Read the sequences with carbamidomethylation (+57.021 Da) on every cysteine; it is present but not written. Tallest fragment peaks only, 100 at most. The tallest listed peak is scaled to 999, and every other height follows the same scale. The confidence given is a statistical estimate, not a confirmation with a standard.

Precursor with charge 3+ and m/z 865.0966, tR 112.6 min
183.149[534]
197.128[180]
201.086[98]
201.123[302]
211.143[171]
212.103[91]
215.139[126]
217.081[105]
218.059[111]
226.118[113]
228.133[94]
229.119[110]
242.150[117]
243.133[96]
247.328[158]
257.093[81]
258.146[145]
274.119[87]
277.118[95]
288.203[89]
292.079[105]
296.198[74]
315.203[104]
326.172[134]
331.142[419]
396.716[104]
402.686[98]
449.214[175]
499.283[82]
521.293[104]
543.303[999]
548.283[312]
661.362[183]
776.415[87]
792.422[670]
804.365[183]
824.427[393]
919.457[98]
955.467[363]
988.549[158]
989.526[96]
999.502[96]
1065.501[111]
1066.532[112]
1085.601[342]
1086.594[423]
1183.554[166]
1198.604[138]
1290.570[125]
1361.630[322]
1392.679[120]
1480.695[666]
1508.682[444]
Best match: CLQ(-nh3)SGTLFRDEAFPPVPQSLGYK
Probability correct: 0.35
Could also be: other (prob. 0.65)
Neutral mass: 2592.268 Da
Peak labels: y7 = 792.422 | y7++ = 396.716 | y9 = 988.549 | y10 = 1085.601 | y10++ = 543.303 | b2 = 274.119 | b11 = 1290.570 | b12 = 1361.630 | b13 = 1508.682 | a13 = 1480.695 | SLG internal = 258.146

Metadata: The biological source of the sample is Homo sapiens. The study examines how stable lentiviral overexpression of HDAC5 changes the proteome of four urothelial carcinoma cell lines (RT112, VM-Cub-1, SW1710, UM-UC-3), each compared with its vector-only control. A benign immortalized urothelial cell line (HBLAK) with vector only was included as a non-cancerous reference. Proteolysis was carried out with trypsin. Spectra were recorded on Q Exactive using HCD fragmentation.